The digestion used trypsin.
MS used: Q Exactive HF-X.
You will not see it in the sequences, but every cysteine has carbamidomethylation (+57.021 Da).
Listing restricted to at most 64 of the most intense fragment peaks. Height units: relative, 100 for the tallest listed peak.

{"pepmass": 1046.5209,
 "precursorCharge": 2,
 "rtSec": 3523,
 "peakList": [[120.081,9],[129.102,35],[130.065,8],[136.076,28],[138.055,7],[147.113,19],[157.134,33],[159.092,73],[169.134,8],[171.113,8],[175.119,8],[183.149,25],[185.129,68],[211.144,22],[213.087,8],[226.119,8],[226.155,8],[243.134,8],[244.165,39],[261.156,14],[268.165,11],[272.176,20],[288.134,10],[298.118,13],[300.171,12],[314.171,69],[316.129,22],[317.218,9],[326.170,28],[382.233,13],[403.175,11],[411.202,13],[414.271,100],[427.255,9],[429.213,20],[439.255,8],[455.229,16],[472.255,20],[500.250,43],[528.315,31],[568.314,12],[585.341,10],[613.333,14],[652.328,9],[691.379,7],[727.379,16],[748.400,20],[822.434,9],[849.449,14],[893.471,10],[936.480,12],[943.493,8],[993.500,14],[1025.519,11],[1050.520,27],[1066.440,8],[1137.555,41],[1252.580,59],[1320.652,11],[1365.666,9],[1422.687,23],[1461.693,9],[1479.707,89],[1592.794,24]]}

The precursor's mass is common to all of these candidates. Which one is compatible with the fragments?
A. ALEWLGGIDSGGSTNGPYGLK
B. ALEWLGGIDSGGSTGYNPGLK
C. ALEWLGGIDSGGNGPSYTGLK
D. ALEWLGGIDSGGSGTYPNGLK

B

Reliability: secure, 99%
Fragment annotation: 147.113 is y1 | 317.218 is y3 | 414.271 is y4 | 528.315 is y5 | 691.379 is y6 | 748.400 is y7 | 849.449 is y8 | 936.480 is y9 | 993.500 is y10 | 1050.520 is y11 | 1137.555 is y12 | 1252.580 is y13 | 1365.666 is y14 | 1422.687 is y15 | 1479.707 is y16 | 1592.794 is y17 | 185.129 is b2 | 314.171 is b3 | 500.250 is b4 | 613.333 is b5 | 727.379 is b7 | 129.102 is y1-H2O | 1461.693 is y16-H2O | 157.134 is a2 | 472.255 is a4 | 585.341 is a5 | 171.113 is internal-LG | 243.134 is internal-LE | 268.165 is internal-PGL | 272.176 is internal-WL-CO | 288.134 is internal-EW-CO | 298.118 is internal-EW-H2O | 300.171 is internal-WL | 316.129 is internal-EW | 411.202 is internal-LEW-H2O | 429.213 is internal-LEW | 136.076 is imm(Y) | 159.092 is imm(W)